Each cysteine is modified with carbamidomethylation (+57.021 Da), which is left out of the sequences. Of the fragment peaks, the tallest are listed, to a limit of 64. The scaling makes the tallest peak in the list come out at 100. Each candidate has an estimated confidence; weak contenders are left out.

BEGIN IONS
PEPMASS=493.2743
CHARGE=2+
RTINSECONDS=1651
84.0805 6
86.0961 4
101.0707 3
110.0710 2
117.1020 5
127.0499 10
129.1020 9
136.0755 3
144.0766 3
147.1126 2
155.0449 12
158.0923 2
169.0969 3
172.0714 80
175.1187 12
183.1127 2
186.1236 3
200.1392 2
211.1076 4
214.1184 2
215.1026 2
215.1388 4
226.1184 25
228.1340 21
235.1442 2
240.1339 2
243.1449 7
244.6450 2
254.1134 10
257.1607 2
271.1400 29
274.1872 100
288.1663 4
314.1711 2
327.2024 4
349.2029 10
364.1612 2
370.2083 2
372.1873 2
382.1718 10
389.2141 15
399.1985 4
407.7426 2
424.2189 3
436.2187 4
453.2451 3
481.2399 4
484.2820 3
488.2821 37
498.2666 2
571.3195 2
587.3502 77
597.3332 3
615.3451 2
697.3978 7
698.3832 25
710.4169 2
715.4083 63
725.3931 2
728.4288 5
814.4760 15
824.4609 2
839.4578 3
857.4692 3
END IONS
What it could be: {"GNVQVVDVR": "secure"}
Mods: none; Molecular formula: C41H72N14O14; Precursor error: -1.2 ppm; Matched intensity: 82%; Measured neutral mass: 984.534 Da; Order taken from the database: G1-N2
Fragment ions: Imm-Q (101.0707), a2 (144.0766), b2-NH3 (155.0449), y1-NH3 (158.0923), b2 (172.0714), y1 (175.1187), NV-CO internal (186.1236), VQ-CO internal (200.1392), NV internal (214.1184), VD internal (215.1026), VQ internal (228.1340), a3 (243.1449), y4^2+ (244.6450), b3-NH3 (254.1134), y2-NH3 (257.1607), b3 (271.1400), y2 (274.1872), VVD internal (314.1711), VQV internal (327.2024), y6-H2O^2+ (349.2029), y3-NH3 (372.1873), b4-NH3 (382.1718), y3 (389.2141), b4 (399.1985), y7^2+ (407.7426), b5-NH3 (481.2399), y4 (488.2821), b5 (498.2666), y5 (587.3502), b6 (597.3332), y6-H2O (697.3978), y6-NH3 (698.3832), y6 (715.4083), y7 (814.4760)

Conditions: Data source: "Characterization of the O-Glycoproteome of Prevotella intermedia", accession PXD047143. Sample from Prevotella intermedia ATCC 25611 = DSM 20706. Sample details: strain: ATCC 25611. The digest was prepared with trypsin. Measured on Orbitrap Fusion Lumos.